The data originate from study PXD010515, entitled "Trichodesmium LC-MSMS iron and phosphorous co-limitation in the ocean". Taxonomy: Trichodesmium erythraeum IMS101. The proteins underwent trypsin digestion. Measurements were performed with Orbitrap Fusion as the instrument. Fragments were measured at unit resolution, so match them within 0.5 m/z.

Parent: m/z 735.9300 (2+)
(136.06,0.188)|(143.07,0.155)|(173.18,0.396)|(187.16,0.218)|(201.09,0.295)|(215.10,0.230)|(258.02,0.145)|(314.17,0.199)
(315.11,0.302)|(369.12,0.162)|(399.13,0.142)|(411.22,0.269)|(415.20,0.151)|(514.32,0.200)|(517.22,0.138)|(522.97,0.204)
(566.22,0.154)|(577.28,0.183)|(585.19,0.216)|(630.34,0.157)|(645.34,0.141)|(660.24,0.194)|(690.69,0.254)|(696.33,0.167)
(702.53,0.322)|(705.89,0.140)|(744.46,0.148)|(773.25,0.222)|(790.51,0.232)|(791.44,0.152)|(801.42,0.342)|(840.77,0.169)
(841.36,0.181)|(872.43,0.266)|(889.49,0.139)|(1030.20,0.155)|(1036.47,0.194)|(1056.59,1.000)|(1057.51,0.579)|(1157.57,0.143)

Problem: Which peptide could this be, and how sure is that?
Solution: SILTPSAGTELILR (99%)

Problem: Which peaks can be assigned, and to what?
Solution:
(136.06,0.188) unknown|(143.07,0.155) unknown|(173.18,0.396) a2|(187.16,0.218) unknown|(201.09,0.295) b2|(215.10,0.230) unknown|(258.02,0.145) unknown|(314.17,0.199) b3
(315.11,0.302) unknown|(369.12,0.162) unknown|(399.13,0.142) unknown|(411.22,0.269) unknown|(415.20,0.151) b4|(514.32,0.200) y4|(517.22,0.138) unknown|(522.97,0.204) unknown
(566.22,0.154) unknown|(577.28,0.183) unknown|(585.19,0.216) unknown|(630.34,0.157) unknown|(645.34,0.141) unknown|(660.24,0.194) unknown|(690.69,0.254) unknown|(696.33,0.167) unknown
(702.53,0.322) unknown|(705.89,0.140) unknown|(744.46,0.148) y6|(773.25,0.222) unknown|(790.51,0.232) unknown|(791.44,0.152) unknown|(801.42,0.342) y7|(840.77,0.169) unknown
(841.36,0.181) unknown|(872.43,0.266) y8|(889.49,0.139) unknown|(1030.20,0.155) unknown|(1036.47,0.194) unknown|(1056.59,1.000) y10|(1057.51,0.579) y10 M+1|(1157.57,0.143) y11

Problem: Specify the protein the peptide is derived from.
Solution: Uncharacterized protein (Tery_1093, Q116W5), residues 756 to 769.

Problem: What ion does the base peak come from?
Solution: At m/z 1056.59 the ion is y10, which denotes the last 10 residues (PSAGTELILR), charge 1+.